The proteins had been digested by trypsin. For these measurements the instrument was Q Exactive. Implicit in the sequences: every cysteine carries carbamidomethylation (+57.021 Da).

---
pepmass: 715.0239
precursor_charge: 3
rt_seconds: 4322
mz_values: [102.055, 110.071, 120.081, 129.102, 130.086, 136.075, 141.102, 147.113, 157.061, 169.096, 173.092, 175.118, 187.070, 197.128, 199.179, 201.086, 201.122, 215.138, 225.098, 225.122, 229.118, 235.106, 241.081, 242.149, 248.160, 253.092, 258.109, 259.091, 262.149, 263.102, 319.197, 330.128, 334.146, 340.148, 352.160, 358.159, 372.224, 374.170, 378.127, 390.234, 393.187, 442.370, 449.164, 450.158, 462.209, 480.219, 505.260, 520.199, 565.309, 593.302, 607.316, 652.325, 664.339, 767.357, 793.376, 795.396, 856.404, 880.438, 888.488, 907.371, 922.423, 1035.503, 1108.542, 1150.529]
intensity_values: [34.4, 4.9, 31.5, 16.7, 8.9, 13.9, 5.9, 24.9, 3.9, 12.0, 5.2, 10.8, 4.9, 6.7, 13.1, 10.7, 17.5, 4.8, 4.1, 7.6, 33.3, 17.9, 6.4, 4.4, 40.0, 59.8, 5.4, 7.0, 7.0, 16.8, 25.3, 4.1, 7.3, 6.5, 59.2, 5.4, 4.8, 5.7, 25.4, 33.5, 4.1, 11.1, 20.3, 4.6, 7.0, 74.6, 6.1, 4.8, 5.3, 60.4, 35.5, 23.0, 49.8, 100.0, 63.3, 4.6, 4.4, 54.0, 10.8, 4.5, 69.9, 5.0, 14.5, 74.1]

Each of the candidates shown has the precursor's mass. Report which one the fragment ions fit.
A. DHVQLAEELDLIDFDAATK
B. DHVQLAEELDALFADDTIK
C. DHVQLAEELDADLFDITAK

DHVQLAEELDLIDFDAATK, choice A. In terms of matched b and y ions, the counts are 18 for A, 11 for B and 13 for C.

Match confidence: very strong
Fragment assignments:
  102.055 imm(E)
  110.071 imm(H)
  120.081 imm(F)
  129.102 y1-18
  130.086 y1-17
  147.113 y1
  173.092 internal AT
  187.070 internal DA
  201.086 internal AE
  201.122 internal LD-28
  225.098 a2
  229.118 internal LD
  235.106 internal DF-28
  241.081 internal EE-18
  242.149 internal QL
  248.160 y2
  253.092 b2
  258.109 internal DAA
  259.091 internal EE
  263.102 internal DF
  319.197 y3
  330.128 internal AEE
  334.146 b3-18
  340.148 internal ELD-18
  352.160 b3
  358.159 internal ELD
  372.224 y4-18
  378.127 internal DFD
  390.234 y4
  449.164 internal DFDA
  462.209 b4-18
  480.219 b4
  505.260 y5
  565.309 a5
  593.302 b5
  652.325 y6
  664.339 b6
  767.357 y7
  793.376 b7
  880.438 y8
  922.423 b8
  1035.503 b9
  1108.542 y10
  1150.529 b10